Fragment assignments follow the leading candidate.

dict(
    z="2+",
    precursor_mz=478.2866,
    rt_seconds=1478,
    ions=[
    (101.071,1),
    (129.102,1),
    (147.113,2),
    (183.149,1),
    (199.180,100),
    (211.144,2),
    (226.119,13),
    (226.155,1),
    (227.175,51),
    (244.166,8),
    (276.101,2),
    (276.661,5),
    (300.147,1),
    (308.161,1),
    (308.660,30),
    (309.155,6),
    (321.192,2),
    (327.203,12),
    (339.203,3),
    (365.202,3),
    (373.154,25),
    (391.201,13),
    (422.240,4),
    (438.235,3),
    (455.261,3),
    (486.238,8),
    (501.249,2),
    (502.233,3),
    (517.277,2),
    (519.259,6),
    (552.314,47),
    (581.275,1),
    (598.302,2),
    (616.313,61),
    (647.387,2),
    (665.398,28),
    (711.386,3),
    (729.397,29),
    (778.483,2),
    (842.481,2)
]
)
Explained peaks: {"147.113": "y1 +K", "244.166": "y2 +P", "391.201": "y3 +M(ox)", "519.259": "y4 +Q", "616.313": "y5 +P", "308.660": "y5^2", "729.397": "y6 +L", "365.202": "y6^2", "842.481": "y7 +I", "227.175": "b2 +LI", "129.102": "y1-H2O", "226.155": "y2-H2O", "327.203": "y3-CH4SO", "455.261": "y4-CH4SO", "501.249": "y4-H2O", "502.233": "y4-NH3", "552.314": "y5-CH4SO", "276.661": "y5-CH4SO^2", "300.147": "y5-NH3^2", "665.398": "y6-CH4SO", "778.483": "y7-CH4SO", "199.180": "a2", "183.149": "int LP-CO", "211.144": "int LP", "226.119": "int PQ", "276.101": "int QM(ox)", "339.203": "int LPQ", "373.154": "int PQM(ox)", "486.238": "int LPQM(ox)", "101.071": "imm. Q"}
Suggested sequence: LILPQM(ox)PK
Chance of being right: 0.99
PTMs: oxidation on M6
Elemental formula: C44H78N10O11S
Mass error: +1.5 ppm
Intensity explained: 95%
Backbone bonds with an ion: 7 of 7
Protein's organism: Homo sapiens
Precursor neutral mass: 954.559 Da
Residues whose order the peaks leave open: none

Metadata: Taxonomy: Homo sapiens. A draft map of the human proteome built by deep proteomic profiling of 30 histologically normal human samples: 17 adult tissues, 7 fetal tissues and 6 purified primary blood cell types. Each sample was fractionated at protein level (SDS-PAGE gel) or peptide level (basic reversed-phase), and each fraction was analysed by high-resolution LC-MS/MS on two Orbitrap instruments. Recorded for this sample: clinical group: histologically normal; time: adult; material: heart; extract: SDS-PAGE gel protein fractionation; method: gel fractionation, LTQ Orbitrap Velos; fraction: 13. The sample was digested using trypsin. Fragmentation | HCD.